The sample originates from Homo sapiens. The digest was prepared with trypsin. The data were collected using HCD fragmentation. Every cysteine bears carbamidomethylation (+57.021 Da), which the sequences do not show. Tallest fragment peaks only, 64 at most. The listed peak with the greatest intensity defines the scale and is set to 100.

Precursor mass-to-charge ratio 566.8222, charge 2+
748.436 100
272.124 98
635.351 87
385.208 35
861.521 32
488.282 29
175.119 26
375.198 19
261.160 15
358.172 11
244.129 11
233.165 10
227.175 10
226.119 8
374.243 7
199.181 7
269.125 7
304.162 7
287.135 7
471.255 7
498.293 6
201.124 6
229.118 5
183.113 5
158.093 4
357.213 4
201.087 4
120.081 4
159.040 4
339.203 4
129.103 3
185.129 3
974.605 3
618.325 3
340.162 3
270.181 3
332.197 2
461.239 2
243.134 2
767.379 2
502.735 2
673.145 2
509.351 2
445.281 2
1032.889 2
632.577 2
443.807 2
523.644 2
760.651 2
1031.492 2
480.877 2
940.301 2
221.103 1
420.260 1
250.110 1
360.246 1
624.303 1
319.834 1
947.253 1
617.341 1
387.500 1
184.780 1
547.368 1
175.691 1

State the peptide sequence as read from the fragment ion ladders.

A precursor at m/z 566.8222 with charge 2+ means a neutral mass of 1131.630 Da.

Series: y; read from: C-terminus; start: water plus a proton (19.018):
y1 175.119: +156.101 = R
y2 304.162: +129.043 = E
y3 375.198: +71.036 = A
y4 488.282: +113.084 = L/I
y5 635.351: +147.069 = F
y6 748.436: +113.085 = L/I
y7 861.521: +113.085 = L/I
y8 974.605: +113.084 = L/I
Delta mass, final y ion to intact peptide (MH+): 158.03 = D with the terminal +43.01

b-ion ladder, read starting at the N-terminus, from a single proton (1.007):
b1 159.040: +158.033 = D with the terminal +43.01
b2 272.124: +113.084 = L/I
b3 385.208: +113.084 = L/I
b4 498.293: +113.085 = L/I

(+43.01)-DLLLFLAER, calculated mass 1131.629 Da, is the peptide that was matched. These steps cannot tell L from I.

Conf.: 99%
Interpreted peaks:
m/z 120.081: immonium F
m/z 158.093: y1-NH3
m/z 159.040: b1
m/z 175.119: y1
m/z 185.129: internal-LA
m/z 199.181: internal-LL-CO
m/z 201.087: internal-AE
m/z 227.175: internal-LL
m/z 233.165: internal-LF-CO
m/z 244.129: a2
m/z 261.160: internal-LF
m/z 272.124: b2
m/z 287.135: y2-NH3
m/z 304.162: y2
m/z 332.197: internal-FLA
m/z 357.213: a3
m/z 358.172: y3-NH3
m/z 374.243: internal-LLF
m/z 375.198: y3
m/z 385.208: b3
m/z 445.281: internal-LFLA
m/z 461.239: internal-FLAE
m/z 471.255: y4-NH3
m/z 488.282: y4
m/z 498.293: b4
m/z 617.341: y5-H2O
m/z 618.325: y5-NH3
m/z 635.351: y5
m/z 748.436: y6
m/z 861.521: y7
m/z 974.605: y8